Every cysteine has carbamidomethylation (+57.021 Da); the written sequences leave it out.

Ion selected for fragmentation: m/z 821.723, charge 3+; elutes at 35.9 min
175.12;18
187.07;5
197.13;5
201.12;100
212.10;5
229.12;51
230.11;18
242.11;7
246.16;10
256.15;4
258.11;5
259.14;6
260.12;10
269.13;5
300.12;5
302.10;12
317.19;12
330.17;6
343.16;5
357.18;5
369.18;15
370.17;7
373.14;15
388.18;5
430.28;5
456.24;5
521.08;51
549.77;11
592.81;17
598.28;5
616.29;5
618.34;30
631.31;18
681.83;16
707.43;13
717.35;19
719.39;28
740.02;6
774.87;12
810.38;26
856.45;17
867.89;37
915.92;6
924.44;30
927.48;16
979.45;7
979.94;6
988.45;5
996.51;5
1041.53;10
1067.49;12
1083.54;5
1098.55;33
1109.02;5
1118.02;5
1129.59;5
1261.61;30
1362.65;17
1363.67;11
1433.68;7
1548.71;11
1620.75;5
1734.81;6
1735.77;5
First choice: DITGTQLDADATYGNAHTGMLAAR
How sure: firm
Also possible: none in contention
Molecular formula: C102H163N31O38S
Monoisotopic mass: 2462.1496 Da
Backbone bonds with an ion: 19 of 23
Protein match: TonB dependent receptor (MXAN_6716, Q1CXP0)
Organism: Myxococcus xanthus
Precursor neutral mass: 2462.147 Da
Residues the ladder does not order: D1-I2, G4-Q6, G19-M20
What each peak is:
175.12;18 [y(1)]
187.07;5 [internal-DA]
197.13;5 [?]
201.12;100 [a(2)]
212.10;5 [internal-TQ-H2O]
229.12;51 [b(2)]
230.11;18 [internal-TQ]
242.11;7 [internal-TGT-H2O]
246.16;10 [y(2)]
256.15;4 [?]
258.11;5 [internal-ADA]
259.14;6 [?]
260.12;10 [internal-TGT]
269.13;5 [?]
300.12;5 [?]
302.10;12 [internal-DAD]
317.19;12 [y(3)]
330.17;6 [b(3)]
343.16;5 [?]
357.18;5 [internal-QLD]
369.18;15 [b(4)-H2O]
370.17;7 [?]
373.14;15 [internal-DADA]
388.18;5 [internal-TGTQ]
430.28;5 [y(4)]
456.24;5 [?]
521.08;51 [?]
549.77;11 [y(11)^2+]
592.81;17 [?]
598.28;5 [b(6)-H2O]
616.29;5 [b(6)]
618.34;30 [y(6)]
631.31;18 [y(12)^2+]
681.83;16 [y(13)^2+]
707.43;13 [?]
717.35;19 [y(14)^2+]
719.39;28 [y(7)]
740.02;6 [?]
774.87;12 [y(15)^2+]
810.38;26 [y(16)^2+]
856.45;17 [y(8)]
867.89;37 [y(17)^2+]
915.92;6 [y(18)-NH3^2+]
924.44;30 [y(18)^2+]
927.48;16 [y(9)]
979.45;7 [y(19)-H2O^2+]
979.94;6 [y(19)-NH3^2+]
988.45;5 [?]
996.51;5 [?]
1041.53;10 [y(10)]
1067.49;12 [y(21)^2+]
1083.54;5 [?]
1098.55;33 [y(11)]
1109.02;5 [y(22)-H2O^2+]
1118.02;5 [y(22)^2+]
1129.59;5 [?]
1261.61;30 [y(12)]
1362.65;17 [y(13)]
1363.67;11 [?]
1433.68;7 [y(14)]
1548.71;11 [y(15)]
1620.75;5 [?]
1734.81;6 [y(17)]
1735.77;5 [?]

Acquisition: This one is from Myxococcus xanthus DK 1622. Sample conditions: strain: DK1622 derivative. Protease for the digest: trypsin. MS used: Q Exactive.